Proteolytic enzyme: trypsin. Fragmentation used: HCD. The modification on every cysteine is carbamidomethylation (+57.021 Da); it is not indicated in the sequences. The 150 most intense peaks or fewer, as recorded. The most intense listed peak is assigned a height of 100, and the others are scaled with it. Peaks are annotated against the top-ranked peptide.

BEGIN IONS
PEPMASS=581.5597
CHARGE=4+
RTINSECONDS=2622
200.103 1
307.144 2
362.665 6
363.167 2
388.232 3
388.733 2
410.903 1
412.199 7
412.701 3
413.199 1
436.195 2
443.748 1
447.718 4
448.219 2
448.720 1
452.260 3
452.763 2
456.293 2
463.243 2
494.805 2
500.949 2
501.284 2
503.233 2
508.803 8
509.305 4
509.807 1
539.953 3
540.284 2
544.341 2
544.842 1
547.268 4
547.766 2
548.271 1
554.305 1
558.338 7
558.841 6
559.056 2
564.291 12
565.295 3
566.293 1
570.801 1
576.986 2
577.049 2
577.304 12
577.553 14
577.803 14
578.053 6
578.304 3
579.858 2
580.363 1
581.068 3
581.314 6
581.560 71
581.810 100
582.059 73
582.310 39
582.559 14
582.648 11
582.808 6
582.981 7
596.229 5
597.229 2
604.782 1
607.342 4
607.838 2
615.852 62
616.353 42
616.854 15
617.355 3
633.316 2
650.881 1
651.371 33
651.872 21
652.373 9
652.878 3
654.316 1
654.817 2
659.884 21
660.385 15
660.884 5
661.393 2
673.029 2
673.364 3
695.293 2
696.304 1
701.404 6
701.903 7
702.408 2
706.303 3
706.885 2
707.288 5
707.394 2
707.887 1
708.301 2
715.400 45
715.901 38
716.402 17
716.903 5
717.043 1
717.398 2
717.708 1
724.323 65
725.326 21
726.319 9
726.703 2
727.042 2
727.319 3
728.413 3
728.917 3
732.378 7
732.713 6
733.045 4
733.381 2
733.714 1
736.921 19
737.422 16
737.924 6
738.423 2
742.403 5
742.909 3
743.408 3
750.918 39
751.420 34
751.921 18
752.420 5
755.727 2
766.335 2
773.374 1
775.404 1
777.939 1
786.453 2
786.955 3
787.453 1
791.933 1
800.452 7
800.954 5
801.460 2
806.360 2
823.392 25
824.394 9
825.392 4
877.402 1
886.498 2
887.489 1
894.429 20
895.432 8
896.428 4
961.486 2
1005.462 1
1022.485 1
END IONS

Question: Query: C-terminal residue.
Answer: Lysine (K)

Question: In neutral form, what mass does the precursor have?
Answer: Multiplying (m/z − 1.00728) by 4 gives a neutral mass of 2322.210 Da.

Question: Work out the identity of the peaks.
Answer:
ion	m/z
y2	307.14
y3	463.24
y4	564.29
y5	724.32
y5 2+	362.67
y6	823.39
y6 2+	412.20
y7	894.43
y7 2+	447.72
y8	1022.49
y9 2+	547.27
y10 2+	604.78
y11 2+	654.32
b4	456.29
b6 2+	388.23
b7 2+	452.26
b8 2+	508.80
b9 2+	558.34
b10 2+	615.85
b10 3+	410.90
b11 2+	651.37
b12 2+	715.40
b13 2+	750.92
b13 3+	500.95
b14 2+	800.45
b17 3+	673.03
y6-NH3	806.36
y7-NH3	877.40
y8-NH3	1005.46
y8-NH3 2+	503.23
b7-NH3	886.50
b7-NH3 2+	443.75
b10-NH3 2+	607.34
b12-NH3 2+	706.89
b13-NH3 2+	742.40
b14-NH3 2+	791.93
prec-NH3 4+	577.30
prec 4+	581.56
internal-AQ	200.10
y5 2+ isotope	363.17
b6 2+ isotope	388.73
y6 2+ isotope	412.70
y7 2+ isotope	448.22
y7 2+ 2nd isotope	448.72
b7 2+ isotope	452.76
b13 3+ isotope	501.28
b8 2+ isotope	509.31
b8 2+ 2nd isotope	509.81
y9 2+ isotope	547.77
y9 2+ 2nd isotope	548.27
b9 2+ isotope	558.84
y4 isotope	565.30
prec-NH3 4+ isotope	577.55
prec-NH3 4+ 2nd isotope	577.80
prec-NH3 4+ 3rd isotope	578.05
prec 4+ isotope	581.81
prec 4+ 2nd isotope	582.06
prec 4+ 3rd isotope	582.31
b10-NH3 2+ isotope	607.84
b10 2+ isotope	616.35
b10 2+ 2nd isotope	616.85
b10 2+ 3rd isotope	617.36
b11 2+ isotope	651.87
b11 2+ 2nd isotope	652.37
b11 2+ 3rd isotope	652.88
y11 2+ isotope	654.82
b17 3+ isotope	673.36
b12 2+ isotope	715.90
b12 2+ 2nd isotope	716.40
b12 2+ 3rd isotope	716.90
y5 isotope	725.33
b13-NH3 2+ isotope	742.91
b13-NH3 2+ 2nd isotope	743.41
b13 2+ isotope	751.42
b13 2+ 2nd isotope	751.92
b13 2+ 3rd isotope	752.42
b14 2+ isotope	800.95
b14 2+ 2nd isotope	801.46
y6 isotope	824.39
y6 2nd isotope	825.39
y7 isotope	895.43

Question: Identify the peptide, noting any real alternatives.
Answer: RLSVYRQIVDAQAVCTRCK
Posterior probability: 0.99

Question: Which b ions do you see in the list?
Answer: b4, b6, b7, b8, b9, b10, b11, b12, b13, b14 and b17.